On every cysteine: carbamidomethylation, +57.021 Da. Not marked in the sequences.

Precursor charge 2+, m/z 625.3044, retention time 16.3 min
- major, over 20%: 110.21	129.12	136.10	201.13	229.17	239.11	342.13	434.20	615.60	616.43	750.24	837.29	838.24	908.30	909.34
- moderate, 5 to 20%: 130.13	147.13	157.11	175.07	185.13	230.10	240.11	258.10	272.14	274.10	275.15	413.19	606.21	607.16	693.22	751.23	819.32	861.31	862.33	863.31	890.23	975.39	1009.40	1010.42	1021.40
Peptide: DLLASGSGDSTAR
Assignment confidence: 99%
Modified residues: none
Calculated mass: 1248.5946 Da
Neutral mass: 1248.594 Da
Order not fixed by the main ion series: D1-L2, G8-D9, S10-A12
Identified fragments: y1-H2O at 157.11, y1 at 175.07, a2 at 201.13, b2 at 229.17, b3 at 342.13, b4 at 413.19, y4 at 434.20, y6 at 606.21, y7 at 693.22, y8 at 750.24, y8 13C at 751.23, y9-H2O at 819.32, y9 at 837.29, y9 13C at 838.24, y10-H2O at 890.23, y10 at 908.30, y10 13C at 909.34, y11 at 1021.40

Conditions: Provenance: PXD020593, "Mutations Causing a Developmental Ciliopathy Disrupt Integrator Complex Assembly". Organisms in this study: Drosophila melanogaster and Homo sapiens. Proteins were proteolysed with trypsin. Data were collected on Orbitrap Fusion. Expect fragment mass errors of up to 0.5 m/z.